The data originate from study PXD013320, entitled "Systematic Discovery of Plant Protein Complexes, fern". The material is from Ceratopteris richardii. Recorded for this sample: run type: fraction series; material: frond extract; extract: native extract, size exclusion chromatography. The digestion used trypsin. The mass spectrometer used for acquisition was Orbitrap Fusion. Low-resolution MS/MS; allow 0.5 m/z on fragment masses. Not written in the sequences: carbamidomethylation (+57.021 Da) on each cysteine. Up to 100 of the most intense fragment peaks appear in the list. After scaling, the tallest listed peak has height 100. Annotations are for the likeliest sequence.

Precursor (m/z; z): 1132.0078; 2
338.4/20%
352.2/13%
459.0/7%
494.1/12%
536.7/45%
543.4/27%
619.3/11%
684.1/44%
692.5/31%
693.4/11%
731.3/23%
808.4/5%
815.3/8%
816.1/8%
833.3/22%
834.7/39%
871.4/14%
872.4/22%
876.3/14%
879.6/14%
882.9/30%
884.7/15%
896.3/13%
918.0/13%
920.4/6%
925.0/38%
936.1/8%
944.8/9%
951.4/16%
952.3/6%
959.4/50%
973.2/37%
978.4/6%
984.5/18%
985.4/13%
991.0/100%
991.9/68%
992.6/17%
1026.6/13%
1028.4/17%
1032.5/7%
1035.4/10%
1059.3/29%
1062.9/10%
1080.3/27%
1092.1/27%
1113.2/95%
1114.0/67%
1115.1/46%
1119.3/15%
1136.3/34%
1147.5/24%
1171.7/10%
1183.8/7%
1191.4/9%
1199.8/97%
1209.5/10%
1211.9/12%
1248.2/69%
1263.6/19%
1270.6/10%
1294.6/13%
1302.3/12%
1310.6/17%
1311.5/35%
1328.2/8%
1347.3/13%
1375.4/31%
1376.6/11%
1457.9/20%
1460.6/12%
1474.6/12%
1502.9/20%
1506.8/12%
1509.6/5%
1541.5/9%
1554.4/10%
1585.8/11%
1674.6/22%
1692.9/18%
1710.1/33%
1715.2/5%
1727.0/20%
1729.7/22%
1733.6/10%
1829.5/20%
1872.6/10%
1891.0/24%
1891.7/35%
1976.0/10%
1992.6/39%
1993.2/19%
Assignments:
692.5  y6
1891.0  b17
1457.9  y13
1310.6  y12
951.4  y9
1294.6  b11-H2O
1026.6  a9
693.4  y6+i
1733.6  y15
1976.0  y17
1209.5  y11
1183.8  b10
952.3  y9+i
What it could be:
1. SLSELEM[Oxidation]FTEEGSDGVYTPR | fairly high
Modifications: oxidation on M7
Calculated mass: 2261.9998 Da
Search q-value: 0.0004
Organism: Ceratopteris richardii